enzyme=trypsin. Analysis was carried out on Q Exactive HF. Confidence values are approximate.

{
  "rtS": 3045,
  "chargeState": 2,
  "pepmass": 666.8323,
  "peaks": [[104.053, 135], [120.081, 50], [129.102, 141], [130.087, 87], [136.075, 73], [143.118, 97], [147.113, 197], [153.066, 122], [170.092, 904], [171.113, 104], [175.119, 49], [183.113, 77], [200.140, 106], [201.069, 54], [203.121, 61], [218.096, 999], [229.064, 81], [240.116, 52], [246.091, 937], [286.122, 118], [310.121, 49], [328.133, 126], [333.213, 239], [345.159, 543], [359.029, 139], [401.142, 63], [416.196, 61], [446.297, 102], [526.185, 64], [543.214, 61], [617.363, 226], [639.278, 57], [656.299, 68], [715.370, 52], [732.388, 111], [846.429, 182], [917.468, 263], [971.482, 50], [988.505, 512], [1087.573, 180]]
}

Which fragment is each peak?
y1 +K 147.113 | y3 +SV 333.213 | y4 +I 446.297 | y6 +GN 617.363 | y7 +D 732.388 | y8 +N 846.429 | y9 +A 917.468 | y10 +A 988.505 | y11 +V 1087.573 | b2 +NM 246.091 | b3 +V 345.159 | b4 +A 416.196 | y1-H2O 129.102 | y1-NH3 130.087 | y10-NH3 971.482 | b2-NH3 229.064 | b3-NH3 328.133 | a2 218.096 | internal VA-CO 143.118 | internal VA 171.113 | internal NDGN 401.142 | M immonium 104.053

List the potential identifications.
NMVAANDGNISVK (high, 99%)

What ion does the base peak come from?
m/z 218.096 is identified as a2, representing the first 2 residues (NM), charge 1+, minus CO.

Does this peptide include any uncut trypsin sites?
Missed cleavages: none.

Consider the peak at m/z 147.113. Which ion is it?
m/z 147.113 is assigned as y1, that is, the last residue (K), charge 1+.